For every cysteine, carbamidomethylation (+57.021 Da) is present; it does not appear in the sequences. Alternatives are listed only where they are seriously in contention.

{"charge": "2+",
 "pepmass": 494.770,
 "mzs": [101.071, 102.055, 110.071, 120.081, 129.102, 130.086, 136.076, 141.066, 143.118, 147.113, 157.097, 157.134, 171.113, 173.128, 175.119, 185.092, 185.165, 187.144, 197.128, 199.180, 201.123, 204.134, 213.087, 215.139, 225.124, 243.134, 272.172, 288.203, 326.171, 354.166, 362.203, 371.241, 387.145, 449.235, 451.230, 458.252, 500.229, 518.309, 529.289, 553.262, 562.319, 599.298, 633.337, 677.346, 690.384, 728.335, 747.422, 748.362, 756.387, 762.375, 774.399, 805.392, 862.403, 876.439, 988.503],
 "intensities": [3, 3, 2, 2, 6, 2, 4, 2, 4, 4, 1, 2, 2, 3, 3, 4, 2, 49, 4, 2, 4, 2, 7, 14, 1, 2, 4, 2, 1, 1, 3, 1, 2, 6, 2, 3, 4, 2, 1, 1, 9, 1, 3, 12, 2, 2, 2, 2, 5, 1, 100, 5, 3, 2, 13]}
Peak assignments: 129.102 (y(1)-H2O) | 130.086 (y(1)-NH3) | 147.113 (y(1)) | 173.128 (internal LS-CO) | 185.092 (internal PD-CO) | 187.144 (a(2)) | 197.128 (b(2)-H2O) | 201.123 (internal LS) | 204.134 (y(2)) | 213.087 (internal PD) | 215.139 (b(2)) | 225.124 (y(5)++) | 326.171 (internal LPD) | 362.203 (y(4)) | 449.235 (y(5)) | 562.319 (y(6)) | 677.346 (y(7)) | 756.387 (y(8)-H2O) | 774.399 (y(8))
Candidate: TLPDLSGTGK
P(correct): 0.99
Modified residues: none; Formula: C42H73N11O16; Theoretical neutral mass: 987.5237 Da; Explained intensity: 72%; Bond coverage: 7 of 9; Neutral mass: 987.525 Da; Order taken from the database: T1-L2, G7-T8

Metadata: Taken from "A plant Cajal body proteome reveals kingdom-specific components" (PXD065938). The sample was obtained from Nicotiana benthamiana. The sample was digested using trypsin. Charge deconvolution was applied to those fragments whose charge was readable.